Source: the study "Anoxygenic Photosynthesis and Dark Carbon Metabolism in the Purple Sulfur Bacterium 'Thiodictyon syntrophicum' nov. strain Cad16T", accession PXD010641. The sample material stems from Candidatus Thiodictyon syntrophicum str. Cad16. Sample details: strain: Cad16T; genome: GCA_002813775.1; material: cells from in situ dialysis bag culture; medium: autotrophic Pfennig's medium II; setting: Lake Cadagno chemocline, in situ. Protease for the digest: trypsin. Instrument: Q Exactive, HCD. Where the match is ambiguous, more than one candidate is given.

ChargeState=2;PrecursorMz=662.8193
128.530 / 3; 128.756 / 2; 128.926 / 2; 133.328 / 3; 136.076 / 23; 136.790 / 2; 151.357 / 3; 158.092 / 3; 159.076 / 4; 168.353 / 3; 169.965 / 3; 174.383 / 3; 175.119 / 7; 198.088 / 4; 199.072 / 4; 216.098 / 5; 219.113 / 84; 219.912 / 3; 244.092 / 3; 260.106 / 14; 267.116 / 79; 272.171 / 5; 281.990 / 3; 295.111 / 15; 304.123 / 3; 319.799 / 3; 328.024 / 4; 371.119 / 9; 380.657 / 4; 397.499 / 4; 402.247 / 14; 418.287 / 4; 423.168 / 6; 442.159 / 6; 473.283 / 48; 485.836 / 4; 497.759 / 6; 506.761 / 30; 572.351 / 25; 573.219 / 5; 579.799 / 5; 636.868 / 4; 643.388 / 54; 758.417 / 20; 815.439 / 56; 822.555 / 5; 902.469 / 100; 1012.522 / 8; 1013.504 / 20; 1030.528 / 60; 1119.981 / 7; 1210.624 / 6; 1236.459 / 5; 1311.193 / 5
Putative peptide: YMQSGDAVANLR, probability 99%
Theoretical neutral mass: 1323.6241 Da
Backbone bonds with an ion: 9 of 11
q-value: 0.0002
Assigned peaks:
immonium Y	136.076
y1-NH3+	158.092
y1+	175.119
internal-QS-H2O	198.088
internal-QS	216.098
internal-GDA	244.092
internal-MQ	260.106
a2+	267.116
b2+	295.111
y3+	402.247
b3+	423.168
y4+	473.283
y10-H2O++	506.761
y5+	572.351
y6+	643.388
y7+	758.417
y8+	815.439
y9+	902.469
y10-H2O+	1012.522
y10-NH3+	1013.504
y10+	1030.528